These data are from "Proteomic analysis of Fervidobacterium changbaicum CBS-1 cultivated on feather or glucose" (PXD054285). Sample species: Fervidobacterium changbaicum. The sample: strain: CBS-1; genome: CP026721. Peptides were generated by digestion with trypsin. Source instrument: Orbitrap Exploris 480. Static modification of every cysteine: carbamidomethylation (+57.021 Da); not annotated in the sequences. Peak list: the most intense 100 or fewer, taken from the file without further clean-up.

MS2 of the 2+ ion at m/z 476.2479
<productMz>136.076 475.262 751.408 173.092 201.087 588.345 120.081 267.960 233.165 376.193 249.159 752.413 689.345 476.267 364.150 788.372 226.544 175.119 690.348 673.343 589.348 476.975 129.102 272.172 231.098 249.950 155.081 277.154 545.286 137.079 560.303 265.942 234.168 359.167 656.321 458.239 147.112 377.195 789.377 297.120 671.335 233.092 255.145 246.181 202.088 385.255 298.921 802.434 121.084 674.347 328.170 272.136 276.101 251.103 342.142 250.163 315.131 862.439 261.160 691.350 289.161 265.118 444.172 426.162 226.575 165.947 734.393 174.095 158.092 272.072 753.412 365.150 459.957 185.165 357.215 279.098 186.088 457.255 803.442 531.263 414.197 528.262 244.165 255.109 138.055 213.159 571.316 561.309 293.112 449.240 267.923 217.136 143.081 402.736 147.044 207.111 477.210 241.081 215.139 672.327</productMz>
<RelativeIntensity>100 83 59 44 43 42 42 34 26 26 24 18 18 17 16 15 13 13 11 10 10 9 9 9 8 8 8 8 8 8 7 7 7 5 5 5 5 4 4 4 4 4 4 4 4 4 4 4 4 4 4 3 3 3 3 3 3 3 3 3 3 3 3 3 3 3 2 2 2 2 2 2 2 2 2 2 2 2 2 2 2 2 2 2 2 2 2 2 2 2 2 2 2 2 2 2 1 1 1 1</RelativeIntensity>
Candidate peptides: {"AEYIVSNR": "confident"}
Modifications: none
Error: -0.9 ppm
Share of listed intensity explained: 49%
Protein: 8-oxoguanine DNA glycosylase/AP lyase (ogg, A0ABX5QQJ2)
Species: Fervidobacterium changbaicum
Measured neutral mass: 950.481 Da
Order not fixed by the main ion series: A1-E2, I4-V5
Identified fragments:
  136.076 immonium Y
  137.079 immonium Y M+1
  158.092 y1-NH3+
  173.092 a2+
  174.095 a2+ M+1
  175.119 y1+
  185.165 int(IV-CO)
  201.087 b2+
  202.088 b2+ M+1
  213.159 int(IV)
  249.159 int(YI-CO)
  250.163 int(YI-CO) M+1
  265.118 int(EY-CO)
  272.136 y2-NH3+
  277.154 int(YI)
  289.161 y2+
  293.112 int(EY)
  359.167 y3-NH3+
  364.150 b3+
  365.150 b3+ M+1
  376.193 y3+
  377.195 y3+ M+1
  457.255 y4-H2O+
  458.239 y4-NH3+
  571.316 y5-NH3+
  588.345 y5+
  589.348 y5+ M+1
  751.408 y6+
  752.413 y6+ M+1
  753.412 y6+ M+2
  862.439 y7-H2O+